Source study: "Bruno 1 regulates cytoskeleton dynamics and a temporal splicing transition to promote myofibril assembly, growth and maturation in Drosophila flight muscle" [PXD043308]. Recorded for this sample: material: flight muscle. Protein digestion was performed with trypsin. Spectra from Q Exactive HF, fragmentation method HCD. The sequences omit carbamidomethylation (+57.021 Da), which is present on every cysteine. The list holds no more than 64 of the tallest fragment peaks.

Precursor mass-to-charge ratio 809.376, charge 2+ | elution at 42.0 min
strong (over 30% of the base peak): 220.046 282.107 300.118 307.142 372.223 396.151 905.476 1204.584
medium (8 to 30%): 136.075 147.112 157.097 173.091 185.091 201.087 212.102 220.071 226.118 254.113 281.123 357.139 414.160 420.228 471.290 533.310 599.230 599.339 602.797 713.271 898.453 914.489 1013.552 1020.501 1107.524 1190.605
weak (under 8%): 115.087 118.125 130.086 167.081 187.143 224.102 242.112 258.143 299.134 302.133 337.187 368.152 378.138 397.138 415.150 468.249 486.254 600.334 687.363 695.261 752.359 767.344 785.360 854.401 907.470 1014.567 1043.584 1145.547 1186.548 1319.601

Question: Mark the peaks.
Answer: 130.086 [y_1-NH3] | 147.112 [y_1] | 157.097 [int PS-CO] | 167.081 [int PS-H2O] | 185.091 [int PS] | 212.102 [b_3] | 224.102 [int GPS-H2O] | 242.112 [int GPS] | 281.123 [b_4-H2O] | 282.107 [int PSD-H2O] | 299.134 [b_4] | 300.118 [int PSD] | 307.142 [y_2] | 357.139 [int GPSD] | 396.151 [b_5-H2O] | 414.160 [b_5] | 420.228 [y_3] | 486.254 [int PSSTI] | 533.310 [y_4] | 599.230 [int PSDPSD] | 599.339 [int PSSTII] | 602.797 [y_11^2] | 695.261 [b_8-H2O] | 713.271 [b_8] | 752.359 [y_14^2] | 905.476 [y_8] | 1020.501 [y_9] | 1107.524 [y_10] | 1204.584 [y_11] | 1319.601 [y_12]

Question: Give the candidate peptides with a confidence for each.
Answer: GGPSDPSDPSSTIICK (99%)

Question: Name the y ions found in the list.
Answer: y1, y2, y3, y4, y8, y9, y10, y11, y12 and y14.